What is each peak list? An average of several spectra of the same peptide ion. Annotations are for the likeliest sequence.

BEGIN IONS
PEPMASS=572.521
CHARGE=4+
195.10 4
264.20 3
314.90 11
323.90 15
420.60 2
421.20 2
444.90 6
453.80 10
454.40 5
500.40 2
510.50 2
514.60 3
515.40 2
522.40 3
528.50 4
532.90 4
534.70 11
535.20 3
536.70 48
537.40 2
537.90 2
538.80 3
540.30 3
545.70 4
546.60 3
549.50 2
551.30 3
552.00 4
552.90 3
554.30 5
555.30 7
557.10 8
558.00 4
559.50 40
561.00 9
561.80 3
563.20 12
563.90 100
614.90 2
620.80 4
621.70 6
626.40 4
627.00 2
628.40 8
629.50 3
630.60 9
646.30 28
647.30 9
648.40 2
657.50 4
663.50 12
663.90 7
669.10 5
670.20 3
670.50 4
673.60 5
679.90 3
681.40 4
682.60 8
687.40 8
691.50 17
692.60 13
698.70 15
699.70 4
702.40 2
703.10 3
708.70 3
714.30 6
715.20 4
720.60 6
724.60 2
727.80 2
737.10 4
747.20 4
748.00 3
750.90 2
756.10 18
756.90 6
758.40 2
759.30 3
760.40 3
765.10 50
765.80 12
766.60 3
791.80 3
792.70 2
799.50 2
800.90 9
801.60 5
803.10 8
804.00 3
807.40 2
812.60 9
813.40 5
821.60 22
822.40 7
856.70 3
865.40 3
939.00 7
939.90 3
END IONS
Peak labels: 421.20 (y3), 646.30 (y5), 323.90 (y5 2+), 630.60 (y10 2+), 765.80 (y13 2+), 800.90 (y14 2+), 698.70 (y18 3+), 195.10 (b2), 687.40 (b6), 758.40 (b7), 691.50 (b13 2+), 765.10 (b14 2+), 821.60 (b15 2+), 812.60 (b15-H2O 2+), 453.80 (y11 3+ or y7 2+), 647.30 (y5 iso1)
What it could be:
* GHSEFEAGNVHTDFIPQHHK, very high, 99%
PTMs: none
Elemental formula: C101H143N31O31
Species: Rattus norvegicus

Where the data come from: Species sampled: Rattus norvegicus. Ion dissociation was performed by CID. Fragment tolerance: 0.5 m/z.